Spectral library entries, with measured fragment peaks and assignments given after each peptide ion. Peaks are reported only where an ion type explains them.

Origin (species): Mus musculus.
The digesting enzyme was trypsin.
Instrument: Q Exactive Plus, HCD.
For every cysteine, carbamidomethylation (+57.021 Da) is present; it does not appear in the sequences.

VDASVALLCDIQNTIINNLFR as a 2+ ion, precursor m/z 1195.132
1918.019:365 y16
1900.995:47 y16-NH3
1846.979:357 y15
1829.950:48 y15-NH3
1733.898:703 y14
1716.877:82 y14-NH3
1620.814:999 y13
1603.787:132 y13-NH3
1602.806:37 y13-H2O
1460.782:359 y12
1443.756:61 y12-NH3
1345.765:320 y11
1328.731:39 y11-NH3
1232.674:452 y10
1215.648:126 y10-NH3
1214.662:27 y10-H2O
1104.614:310 y9
1087.590:42 y9-NH3
1044.510:34 b10
990.573:163 y8
889.529:157 y7
776.440:320 y6
769.447:39 b8
751.435:43 b8-H2O
663.356:334 y5
656.361:98 b7
638.352:79 b7-H2O
549.313:121 y4
543.277:104 b6
525.265:99 b6-H2O
515.281:26 a6
502.233:39 int(LLCD)
472.243:54 b5
454.230:109 b5-H2O
442.264:38 int(NTII)
435.271:66 y3
389.147:57 int(LCD)
373.171:101 b4
371.230:42 int(SVAL)
357.174:30 int(DIQ)
355.160:259 b4-H2O
329.183:53 int(NTI)
322.187:94 y2
298.212:37 int(ALL)
286.139:79 b3
284.195:45 int(VAL)
258.145:74 a3
215.102:71 b2
187.107:40 a2
185.128:39 int(AL)
175.119:96 y1
Confidence: confident, 99%